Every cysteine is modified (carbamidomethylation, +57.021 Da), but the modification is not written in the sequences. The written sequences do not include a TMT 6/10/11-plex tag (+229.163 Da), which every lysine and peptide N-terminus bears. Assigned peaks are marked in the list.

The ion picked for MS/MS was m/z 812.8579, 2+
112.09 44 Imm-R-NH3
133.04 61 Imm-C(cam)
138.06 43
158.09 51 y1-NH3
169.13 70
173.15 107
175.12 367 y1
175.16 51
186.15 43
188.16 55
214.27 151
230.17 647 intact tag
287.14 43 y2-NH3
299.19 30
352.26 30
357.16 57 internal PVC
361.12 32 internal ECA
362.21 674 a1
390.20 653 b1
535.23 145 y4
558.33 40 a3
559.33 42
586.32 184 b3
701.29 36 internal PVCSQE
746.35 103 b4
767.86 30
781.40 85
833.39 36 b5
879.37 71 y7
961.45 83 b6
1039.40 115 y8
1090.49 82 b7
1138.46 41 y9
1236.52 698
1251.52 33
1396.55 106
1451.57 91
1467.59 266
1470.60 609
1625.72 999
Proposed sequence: CPVCSQECAER 0.99
Modifications: only the fixed ones
Chemical formula: C60[13C]4H106N19[15N]O23S3
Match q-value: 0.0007
From protein: Transcription intermediary factor 1-alpha (TRIM24, O15164)
Residues: 127-137
Species: Homo sapiens
Measured neutral mass: 1623.701 Da
Residues the ladder does not order: C8-E10

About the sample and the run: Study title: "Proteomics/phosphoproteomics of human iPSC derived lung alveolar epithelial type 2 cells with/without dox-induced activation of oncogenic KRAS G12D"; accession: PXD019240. The sample was prepared from Homo sapiens. Experimental condition: strain: iPSC line with NKX2-1 GFP and SFTPC tdTomato reporters; material: iPSC-derived alveolar epithelial type 2 cells; genotype: doxycycline-inducible KRAS G12D in AAVS1; extract: whole proteome; tmt mix: doxycycline vs vehicle. Digestion protease: trypsin. Spectra from Q Exactive HF-X. Multiply charged fragments may be listed at their singly charged m/z, since the data were charge-deconvoluted.